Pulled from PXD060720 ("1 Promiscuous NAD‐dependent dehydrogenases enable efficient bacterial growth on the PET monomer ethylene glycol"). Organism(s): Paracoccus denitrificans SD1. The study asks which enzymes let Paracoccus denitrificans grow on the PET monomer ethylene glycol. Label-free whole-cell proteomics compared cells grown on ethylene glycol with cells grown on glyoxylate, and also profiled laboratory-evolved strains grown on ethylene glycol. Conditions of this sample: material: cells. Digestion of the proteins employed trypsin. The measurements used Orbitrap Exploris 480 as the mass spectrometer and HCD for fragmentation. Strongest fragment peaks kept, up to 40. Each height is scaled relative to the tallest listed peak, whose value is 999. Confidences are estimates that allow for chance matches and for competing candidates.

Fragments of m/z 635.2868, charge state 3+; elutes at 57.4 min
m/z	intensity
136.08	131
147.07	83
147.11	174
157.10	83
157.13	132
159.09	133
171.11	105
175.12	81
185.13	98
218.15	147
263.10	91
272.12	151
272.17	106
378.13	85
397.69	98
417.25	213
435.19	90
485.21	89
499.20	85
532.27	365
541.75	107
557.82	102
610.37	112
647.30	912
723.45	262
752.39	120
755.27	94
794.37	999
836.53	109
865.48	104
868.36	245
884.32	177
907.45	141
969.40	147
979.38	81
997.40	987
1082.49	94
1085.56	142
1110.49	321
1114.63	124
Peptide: LGWSHGDDELFDDAQAK 0.99
Elemental formula: C83H118N22O30; Mass error: +0.1 ppm; Backbone bonds with an ion: 9 of 16; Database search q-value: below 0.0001; Order not shown by the fragments: L1-G2, W3-D8, A14-Q15
Labelled peaks:
136.08	131	unassigned
147.07	83	unassigned
147.11	174	y1
157.10	83	unassigned
157.13	132	unassigned
159.09	133	immonium W
171.11	105	b2
175.12	81	unassigned
185.13	98	unassigned
218.15	147	y2
263.10	91	int FD
272.12	151	unassigned
272.17	106	unassigned
378.13	85	int FDD
397.69	98	y7++
417.25	213	y4
435.19	90	unassigned
485.21	89	unassigned
499.20	85	b9++
532.27	365	y5
541.75	107	unassigned
557.82	102	unassigned
610.37	112	unassigned
647.30	912	y6
723.45	262	unassigned
752.39	120	unassigned
755.27	94	unassigned
794.37	999	y7
836.53	109	unassigned
865.48	104	unassigned
868.36	245	b8
884.32	177	unassigned
907.45	141	y8
969.40	147	a9
979.38	81	unassigned
997.40	987	b9
1082.49	94	a10
1085.56	142	unassigned
1110.49	321	b10
1114.63	124	unassigned
Probable co-eluting peptide: GVDYIIHAAALK (2+, m/z 635.86): b2 157.10, b3 272.12, b4 435.19, y6 610.37, y7 723.45, y8 836.53, y10 1114.63